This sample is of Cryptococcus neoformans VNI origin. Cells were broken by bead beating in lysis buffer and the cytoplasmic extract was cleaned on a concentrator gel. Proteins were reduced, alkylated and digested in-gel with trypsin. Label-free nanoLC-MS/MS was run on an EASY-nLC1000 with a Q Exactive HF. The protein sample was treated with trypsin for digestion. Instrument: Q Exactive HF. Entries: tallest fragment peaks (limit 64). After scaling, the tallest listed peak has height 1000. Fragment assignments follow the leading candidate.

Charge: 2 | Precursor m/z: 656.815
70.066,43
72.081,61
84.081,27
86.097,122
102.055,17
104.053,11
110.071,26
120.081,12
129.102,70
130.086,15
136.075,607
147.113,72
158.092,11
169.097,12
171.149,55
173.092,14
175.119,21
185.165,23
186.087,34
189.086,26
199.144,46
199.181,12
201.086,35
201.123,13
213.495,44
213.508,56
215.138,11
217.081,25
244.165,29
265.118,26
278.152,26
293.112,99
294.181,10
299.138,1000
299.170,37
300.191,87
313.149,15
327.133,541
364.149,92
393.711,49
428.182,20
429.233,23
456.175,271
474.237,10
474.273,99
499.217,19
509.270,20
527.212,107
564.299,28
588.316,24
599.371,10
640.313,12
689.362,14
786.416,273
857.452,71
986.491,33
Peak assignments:
* 147.113 = y1
* 278.152 = y2
* 474.273 = y4
* 588.316 = y5
* 689.362 = y6
* 786.416 = y7
* 393.711 = y7++
* 857.452 = y8
* 429.233 = y8++
* 986.491 = y9
* 327.133 = b2
* 456.175 = b3
* 527.212 = b4
* 129.102 = y1-H2O
* 130.086 = y1-NH3
* 299.138 = a2
* 428.182 = a3
* 499.217 = a4
* 169.097 = int(AP)
* 173.092 = int(EA-CO)
* 201.086 = int(EA)
* 265.118 = int(YE-CO)
* 293.112 = int(YE)
* 313.149 = int(PTN)
* 364.149 = int(YEA)
* 509.270 = int(PTNPV)
* 640.313 = int(PTNPVM)
* 70.066 = immonium P
* 72.081 = immonium V
* 84.081 = immonium K-NH3
* 102.055 = immonium E
* 104.053 = immonium M
* 136.075 = immonium Y
Interpretation: YYEAPTNPVMK, probability 0.99
Modifications: none
Intensity explained: 84%
Source protein: 26S proteasome regulatory subunit RPN1 (CNAG_07863, J9W0R4)
Residues: 298-308
Order not fixed by the main ion series: P8-V9